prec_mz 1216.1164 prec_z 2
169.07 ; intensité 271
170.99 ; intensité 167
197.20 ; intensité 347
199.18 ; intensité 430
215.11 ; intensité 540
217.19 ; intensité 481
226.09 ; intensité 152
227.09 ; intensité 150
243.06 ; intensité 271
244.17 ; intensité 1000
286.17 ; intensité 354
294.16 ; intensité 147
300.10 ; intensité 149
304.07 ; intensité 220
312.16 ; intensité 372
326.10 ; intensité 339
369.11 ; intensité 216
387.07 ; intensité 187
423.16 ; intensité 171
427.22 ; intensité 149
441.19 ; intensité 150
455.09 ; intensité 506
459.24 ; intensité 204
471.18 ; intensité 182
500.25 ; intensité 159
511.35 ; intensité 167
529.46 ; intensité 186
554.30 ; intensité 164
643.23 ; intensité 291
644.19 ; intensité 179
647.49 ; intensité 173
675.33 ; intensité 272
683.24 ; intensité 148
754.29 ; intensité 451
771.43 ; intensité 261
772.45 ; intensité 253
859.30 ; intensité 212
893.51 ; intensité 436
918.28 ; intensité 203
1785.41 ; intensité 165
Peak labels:
m/z 244.17: y2 +PK
m/z 471.18: y4 +NL
m/z 643.23: y6 +GD
m/z 771.43: y7 +K
m/z 918.28: y8 +F
m/z 243.06: b2 +EI
m/z 459.24: b4 +SE
m/z 647.49: b6 +ST
m/z 226.09: y2-H2O
m/z 754.29: y7-NH3
m/z 312.16: b3-H2O
m/z 441.19: b4-H2O
m/z 215.11: a2
Possible identities:
1. EISESTPVEEVEALFKGDNLPK (90%)
Mods: none
Molecular formula: C107H171N25O39
Theoretical neutral mass: 2430.2166 Da
Precursor mass error: +0.7 ppm
Matched intensity: 39%
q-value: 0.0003

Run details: Cell lysates digested, fractionated, analysed by LC-MS/MS on an Orbitrap Fusion Lumos. The proteins underwent trypsin digestion. These spectra were measured on Orbitrap Fusion Lumos. Fragment masses are of low resolution, good to about 0.5 m/z.